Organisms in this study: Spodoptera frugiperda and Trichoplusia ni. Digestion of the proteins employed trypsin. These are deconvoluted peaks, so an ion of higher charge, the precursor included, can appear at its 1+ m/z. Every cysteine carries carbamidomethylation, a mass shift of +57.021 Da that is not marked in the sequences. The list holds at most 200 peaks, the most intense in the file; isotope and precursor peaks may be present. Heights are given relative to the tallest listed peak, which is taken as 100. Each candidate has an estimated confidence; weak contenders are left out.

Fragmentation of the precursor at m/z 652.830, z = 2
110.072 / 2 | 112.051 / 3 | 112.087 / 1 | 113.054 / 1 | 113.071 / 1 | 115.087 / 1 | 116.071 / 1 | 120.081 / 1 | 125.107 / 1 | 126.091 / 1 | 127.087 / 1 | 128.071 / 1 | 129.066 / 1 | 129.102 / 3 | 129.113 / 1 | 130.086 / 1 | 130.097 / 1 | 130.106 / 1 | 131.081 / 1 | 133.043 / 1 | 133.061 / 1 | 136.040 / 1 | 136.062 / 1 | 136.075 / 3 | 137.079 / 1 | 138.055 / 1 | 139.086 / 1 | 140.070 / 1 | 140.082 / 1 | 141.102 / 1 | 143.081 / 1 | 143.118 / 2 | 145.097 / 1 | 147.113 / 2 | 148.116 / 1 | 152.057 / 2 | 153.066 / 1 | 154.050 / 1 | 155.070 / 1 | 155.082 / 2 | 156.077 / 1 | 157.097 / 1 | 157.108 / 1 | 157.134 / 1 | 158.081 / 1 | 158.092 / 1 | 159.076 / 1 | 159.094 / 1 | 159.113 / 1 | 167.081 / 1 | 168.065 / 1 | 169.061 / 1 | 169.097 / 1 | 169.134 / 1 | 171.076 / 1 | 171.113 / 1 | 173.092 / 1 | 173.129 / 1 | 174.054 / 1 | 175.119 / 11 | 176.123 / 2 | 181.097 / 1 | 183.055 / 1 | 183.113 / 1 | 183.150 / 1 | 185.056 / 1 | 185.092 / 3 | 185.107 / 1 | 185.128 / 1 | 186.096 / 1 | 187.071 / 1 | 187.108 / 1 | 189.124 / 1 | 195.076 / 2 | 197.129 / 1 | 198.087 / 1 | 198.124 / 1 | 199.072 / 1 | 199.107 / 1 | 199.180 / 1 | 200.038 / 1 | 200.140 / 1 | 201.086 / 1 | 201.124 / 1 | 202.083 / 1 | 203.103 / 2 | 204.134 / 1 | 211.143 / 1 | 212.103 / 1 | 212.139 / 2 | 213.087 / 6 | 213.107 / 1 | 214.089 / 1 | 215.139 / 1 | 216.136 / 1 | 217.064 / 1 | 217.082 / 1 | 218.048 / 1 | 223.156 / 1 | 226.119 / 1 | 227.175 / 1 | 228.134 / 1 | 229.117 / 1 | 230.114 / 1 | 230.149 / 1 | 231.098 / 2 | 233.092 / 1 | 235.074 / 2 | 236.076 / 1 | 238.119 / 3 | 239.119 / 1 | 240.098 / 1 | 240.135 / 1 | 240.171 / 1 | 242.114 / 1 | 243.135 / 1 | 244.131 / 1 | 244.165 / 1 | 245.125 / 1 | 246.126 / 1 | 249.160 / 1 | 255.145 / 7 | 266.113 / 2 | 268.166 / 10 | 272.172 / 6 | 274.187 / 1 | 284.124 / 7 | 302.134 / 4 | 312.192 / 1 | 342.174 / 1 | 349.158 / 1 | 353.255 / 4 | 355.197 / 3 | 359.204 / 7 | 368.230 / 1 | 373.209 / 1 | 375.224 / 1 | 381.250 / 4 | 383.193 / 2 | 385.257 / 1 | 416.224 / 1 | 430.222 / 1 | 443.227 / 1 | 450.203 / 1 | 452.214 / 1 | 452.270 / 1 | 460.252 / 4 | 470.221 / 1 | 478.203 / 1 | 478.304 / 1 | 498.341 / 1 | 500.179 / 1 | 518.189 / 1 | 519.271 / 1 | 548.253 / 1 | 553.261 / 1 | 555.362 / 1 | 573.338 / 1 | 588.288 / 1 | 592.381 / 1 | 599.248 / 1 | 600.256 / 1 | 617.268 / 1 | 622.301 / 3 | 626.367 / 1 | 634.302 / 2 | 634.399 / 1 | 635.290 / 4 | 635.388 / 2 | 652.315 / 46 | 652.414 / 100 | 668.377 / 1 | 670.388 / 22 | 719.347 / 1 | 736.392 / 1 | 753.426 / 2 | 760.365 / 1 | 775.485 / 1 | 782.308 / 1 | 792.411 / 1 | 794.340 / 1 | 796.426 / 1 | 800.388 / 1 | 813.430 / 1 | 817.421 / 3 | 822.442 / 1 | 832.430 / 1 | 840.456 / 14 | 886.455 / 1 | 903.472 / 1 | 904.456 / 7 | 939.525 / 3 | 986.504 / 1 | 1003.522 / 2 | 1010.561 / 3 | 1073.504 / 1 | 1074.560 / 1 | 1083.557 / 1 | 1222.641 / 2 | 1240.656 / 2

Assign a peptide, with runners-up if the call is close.
ETAVSM(ox)PLTPSR (confidence 0.98)

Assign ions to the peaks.
670.388 -> y6, 840.456 -> y8-CH4SO, 175.119 -> y1, 284.124 -> b3-H2O, 904.456 -> y8, 359.204 -> y3, 213.087 -> b2-H2O, 302.134 -> b3, 460.252 -> y4, 939.525 -> y9-CH4SO, 1010.561 -> y10-CH4SO, 817.421 -> y7, 753.426 -> y7-CH4SO, 231.098 -> b2, 203.103 -> a2, 383.193 -> b4-H2O, 176.123 -> y1 M+1, 1003.522 -> y9, 342.174 -> y3-NH3, 158.092 -> y1-NH3, 1074.560 -> y10, 112.087 -> immonium R-NH3, 312.192 -> PLT internal, 470.221 -> b5-H2O, 157.108 -> y1-H2O, 573.338 -> y5, 443.227 -> y4-NH3, 129.113 -> immonium R, 214.089 -> b2-H2O M+1, 245.125 -> y2-NH3, 986.504 -> y9-NH3, 159.094 -> y1-NH3 M+1

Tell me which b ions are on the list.
b2 and b3.

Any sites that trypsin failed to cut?
Missed cleavages: none.

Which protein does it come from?
rhomboid protease (LOC118274876, A0A9R0EPB3, Spodoptera frugiperda), residues 7 to 18 (shared; other genes: 1).

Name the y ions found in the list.
y1, y3, y4, y5, y6, y7, y8, y9 and y10.